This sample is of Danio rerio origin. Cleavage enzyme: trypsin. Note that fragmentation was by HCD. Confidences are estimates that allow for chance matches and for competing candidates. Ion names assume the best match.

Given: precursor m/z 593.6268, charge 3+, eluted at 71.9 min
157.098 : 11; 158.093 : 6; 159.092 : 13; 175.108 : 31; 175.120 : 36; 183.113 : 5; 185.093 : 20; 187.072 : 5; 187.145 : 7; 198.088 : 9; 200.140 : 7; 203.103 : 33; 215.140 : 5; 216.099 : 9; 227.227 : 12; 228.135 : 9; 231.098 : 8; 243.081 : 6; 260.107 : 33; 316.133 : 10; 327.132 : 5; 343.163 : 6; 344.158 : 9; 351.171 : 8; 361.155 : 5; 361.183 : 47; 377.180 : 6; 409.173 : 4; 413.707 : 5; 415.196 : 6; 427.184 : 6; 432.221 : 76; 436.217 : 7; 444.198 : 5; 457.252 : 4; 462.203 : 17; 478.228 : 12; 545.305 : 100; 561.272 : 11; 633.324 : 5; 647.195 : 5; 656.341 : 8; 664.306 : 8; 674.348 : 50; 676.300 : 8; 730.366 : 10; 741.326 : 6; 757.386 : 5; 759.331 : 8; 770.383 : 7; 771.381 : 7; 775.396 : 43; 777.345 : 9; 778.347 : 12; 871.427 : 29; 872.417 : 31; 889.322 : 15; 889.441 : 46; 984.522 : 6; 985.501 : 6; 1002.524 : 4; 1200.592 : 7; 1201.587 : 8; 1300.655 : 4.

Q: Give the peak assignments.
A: 175.12: y(1), 361.18: y(3), 432.22: y(4), 545.31: y(5), 674.35: y(6), 775.40: y(7), 889.44: y(8), 1002.52: y(9), 203.10: b(2), 462.20: b(4), 561.27: b(5), 676.30: b(6), 777.35: b(7), 158.09: y(1)-NH3, 344.16: y(3)-NH3, 415.20: y(4)-NH3, 656.34: y(6)-H2O, 757.39: y(7)-H2O, 871.43: y(8)-H2O, 436.22: y(8)-H2O(2+), 984.52: y(9)-H2O, 985.50: y(9)-NH3, 1200.59: y(11)-H2O, 185.09: b(2)-H2O, 316.13: b(3)-H2O, 759.33: b(7)-H2O, 872.42: b(8)-H2O, 175.11: a(2), 187.07: int. GE, 187.15: int. TL-CO, 198.09: int. NT-H2O, 200.14: int. QV-CO, 215.14: int. TL, 216.10: int. NT, 228.14: int. QV, 231.10: int. TE, 260.11: int. MQ, 343.16: int. QVD, 361.16: int. TMQ, 1201.59: y(11)-H2O M+1

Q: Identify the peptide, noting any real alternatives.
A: TTMQVDTLNTELAGER (confident)

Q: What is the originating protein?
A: Myosin-10 isoform X1 (myh10, A0A8M3BA62), residues 1803 to 1818.